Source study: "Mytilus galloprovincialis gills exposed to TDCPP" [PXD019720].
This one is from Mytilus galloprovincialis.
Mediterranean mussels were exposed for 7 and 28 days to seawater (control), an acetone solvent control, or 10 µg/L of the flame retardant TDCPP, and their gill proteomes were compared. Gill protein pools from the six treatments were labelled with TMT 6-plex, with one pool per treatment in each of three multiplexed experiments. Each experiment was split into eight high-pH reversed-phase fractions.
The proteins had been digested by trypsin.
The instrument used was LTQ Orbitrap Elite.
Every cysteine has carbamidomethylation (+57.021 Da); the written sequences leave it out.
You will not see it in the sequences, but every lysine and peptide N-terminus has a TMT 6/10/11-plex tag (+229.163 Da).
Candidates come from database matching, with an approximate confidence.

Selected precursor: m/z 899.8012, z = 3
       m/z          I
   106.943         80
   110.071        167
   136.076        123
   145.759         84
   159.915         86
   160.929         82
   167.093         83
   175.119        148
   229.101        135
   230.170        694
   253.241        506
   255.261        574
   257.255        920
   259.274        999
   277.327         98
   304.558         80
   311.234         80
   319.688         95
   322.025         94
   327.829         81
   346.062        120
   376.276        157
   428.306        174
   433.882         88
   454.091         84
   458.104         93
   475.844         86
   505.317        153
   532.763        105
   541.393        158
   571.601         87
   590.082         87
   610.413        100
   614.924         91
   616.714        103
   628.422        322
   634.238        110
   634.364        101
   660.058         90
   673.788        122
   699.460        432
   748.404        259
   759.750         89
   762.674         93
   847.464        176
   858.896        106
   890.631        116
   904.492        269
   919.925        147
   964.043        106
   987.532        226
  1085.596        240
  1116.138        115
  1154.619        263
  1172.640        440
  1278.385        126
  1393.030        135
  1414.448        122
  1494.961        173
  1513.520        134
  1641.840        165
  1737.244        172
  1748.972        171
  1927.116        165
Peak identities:
y(1): 376.276
y(2): 505.317
y(3): 634.364
y(4): 748.404
y(5): 847.464
y(6): 904.492
b(2): 428.306
b(3): 541.393
b(4): 628.422
b(5): 699.460
b(9): 1085.596
b(10): 1172.640
y(7)-CH4SO: 987.532
b(4)-H2O: 610.413
b(10)-H2O: 1154.619
whole tag: 230.170
Putative IDs:
- VVISAPSSDSPMFVM(ox)GVNEEK	0.70
- VVISAPSSDSPM(ox)FVMGVNEEK	0.30
Positional isomers that this scan does not fully resolve.
Source protein: Glyceraldehyde-3-phosphate dehydrogenase (MGAL_10B004219, A0A8B6DZ81); Protein positions: 117-137; Protein's organism: Mytilus galloprovincialis; Neutral mass: 2696.382 Da